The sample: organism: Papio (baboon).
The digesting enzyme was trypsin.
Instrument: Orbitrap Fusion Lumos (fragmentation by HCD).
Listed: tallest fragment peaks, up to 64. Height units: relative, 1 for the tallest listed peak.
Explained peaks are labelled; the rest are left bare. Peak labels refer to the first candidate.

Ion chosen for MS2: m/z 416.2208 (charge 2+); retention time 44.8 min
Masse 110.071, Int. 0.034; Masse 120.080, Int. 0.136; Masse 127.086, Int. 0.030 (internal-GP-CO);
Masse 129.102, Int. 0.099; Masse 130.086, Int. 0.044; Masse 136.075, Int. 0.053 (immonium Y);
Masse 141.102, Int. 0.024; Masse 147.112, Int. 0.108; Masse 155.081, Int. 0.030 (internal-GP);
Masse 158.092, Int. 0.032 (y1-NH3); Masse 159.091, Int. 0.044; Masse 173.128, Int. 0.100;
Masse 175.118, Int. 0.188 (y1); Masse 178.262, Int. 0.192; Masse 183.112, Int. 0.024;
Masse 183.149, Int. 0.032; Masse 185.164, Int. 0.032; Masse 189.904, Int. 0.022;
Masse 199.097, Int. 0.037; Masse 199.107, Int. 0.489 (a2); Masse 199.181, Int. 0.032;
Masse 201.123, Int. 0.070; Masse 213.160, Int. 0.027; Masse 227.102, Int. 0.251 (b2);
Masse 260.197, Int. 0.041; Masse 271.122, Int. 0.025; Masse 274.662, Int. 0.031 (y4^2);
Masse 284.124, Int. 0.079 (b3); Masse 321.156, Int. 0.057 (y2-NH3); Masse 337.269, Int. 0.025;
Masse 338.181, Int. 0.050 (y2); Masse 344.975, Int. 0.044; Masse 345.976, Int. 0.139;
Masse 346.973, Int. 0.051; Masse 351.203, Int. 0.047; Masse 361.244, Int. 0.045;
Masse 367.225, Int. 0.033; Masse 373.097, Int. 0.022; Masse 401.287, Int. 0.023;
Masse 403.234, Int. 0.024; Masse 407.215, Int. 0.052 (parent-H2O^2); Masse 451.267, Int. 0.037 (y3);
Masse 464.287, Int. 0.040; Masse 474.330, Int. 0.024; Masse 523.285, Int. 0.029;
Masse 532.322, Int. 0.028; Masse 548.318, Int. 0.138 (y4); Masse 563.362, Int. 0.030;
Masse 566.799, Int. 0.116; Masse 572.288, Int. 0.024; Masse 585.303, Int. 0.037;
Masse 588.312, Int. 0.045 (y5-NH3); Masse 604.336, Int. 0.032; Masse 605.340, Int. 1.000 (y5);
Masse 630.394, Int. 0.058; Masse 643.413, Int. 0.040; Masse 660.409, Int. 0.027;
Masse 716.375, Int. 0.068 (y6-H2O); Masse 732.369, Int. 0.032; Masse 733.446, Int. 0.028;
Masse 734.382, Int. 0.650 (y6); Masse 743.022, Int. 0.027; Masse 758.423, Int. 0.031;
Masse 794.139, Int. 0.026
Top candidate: PEGPLYR
Probability: 0.99
Alternatives: none
Monoisotopic mass: 830.4287 Da | Precursor mass error: -1.9 ppm | Matched intensity: 60% | Backbone bonds with an ion: 6 of 6 | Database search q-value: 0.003